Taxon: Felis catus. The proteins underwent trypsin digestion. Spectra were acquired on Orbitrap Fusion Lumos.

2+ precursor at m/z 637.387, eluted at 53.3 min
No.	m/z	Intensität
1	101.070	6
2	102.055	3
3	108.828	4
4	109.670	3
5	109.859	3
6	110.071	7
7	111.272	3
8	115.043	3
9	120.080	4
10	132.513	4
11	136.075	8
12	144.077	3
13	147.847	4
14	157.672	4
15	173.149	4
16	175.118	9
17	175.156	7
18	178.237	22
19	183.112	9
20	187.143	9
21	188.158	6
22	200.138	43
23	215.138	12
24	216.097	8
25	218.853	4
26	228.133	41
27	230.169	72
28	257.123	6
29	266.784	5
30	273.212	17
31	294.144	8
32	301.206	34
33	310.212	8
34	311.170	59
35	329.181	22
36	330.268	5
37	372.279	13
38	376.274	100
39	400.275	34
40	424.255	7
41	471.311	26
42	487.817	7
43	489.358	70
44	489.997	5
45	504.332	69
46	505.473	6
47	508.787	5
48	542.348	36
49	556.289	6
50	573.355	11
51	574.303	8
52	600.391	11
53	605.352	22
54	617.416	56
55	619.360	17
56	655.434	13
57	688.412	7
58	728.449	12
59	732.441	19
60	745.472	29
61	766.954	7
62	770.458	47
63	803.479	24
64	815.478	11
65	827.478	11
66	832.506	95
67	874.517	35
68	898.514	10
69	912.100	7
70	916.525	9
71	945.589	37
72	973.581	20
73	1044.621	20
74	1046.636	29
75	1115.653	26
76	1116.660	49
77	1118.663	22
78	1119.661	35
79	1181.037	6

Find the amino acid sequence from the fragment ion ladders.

At charge 2+, a precursor m/z of 637.387 gives a neutral mass of 1272.759 Da.

With water plus a proton (19.018) as the starting point, the y ladder from the C-terminus reads:
y1 376.274: +357.256 = K(+229.16)
y2 489.358: +113.084 = L/I
y3 617.416: +128.058 = Q
y4 745.472: +128.056 = Q
y5 832.506: +87.034 = S
y6 945.589: +113.083 = L/I
y7 1046.636: +101.047 = T
Intact peptide (MH+) less the final y ion: 227.13 = a gap that may be A + R, or L/I + N, or Q + V (this step gives no order)

b ladder as read from the N-terminus, with a proton (1.007) as the base:
b2 228.133: +227.126 = a gap that may be A + R, or L/I + N, or Q + V (this step gives no order)
b3 329.181: +101.048 = T

Reading, N- to C-terminus: [gap 227.126]TLSQQLK(tmt) (unresolved stretches are given as masses). Read L as L or I.

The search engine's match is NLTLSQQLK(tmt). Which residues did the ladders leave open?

227.126 = NL (calculated 227.127)
The peptide's calculated mass is 1272.760 Da.

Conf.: 99%
Peaks accounted for:
m/z 101.070: imm Q
m/z 187.143: internal-LT-CO
m/z 200.138: a_2
m/z 215.138: internal-LT
m/z 216.097: internal-SQ
m/z 228.133: b_2
m/z 230.169: whole tag
m/z 257.123: internal-QQ
m/z 311.170: b_3-H2O
m/z 329.181: b_3
m/z 376.274: y_1
m/z 424.255: b_4-H2O
m/z 489.358: y_2
m/z 600.391: y_3-NH3
m/z 617.416: y_3
m/z 728.449: y_4-NH3
m/z 745.472: y_4
m/z 815.478: y_5-NH3
m/z 832.506: y_5
m/z 945.589: y_6
m/z 1046.636: y_7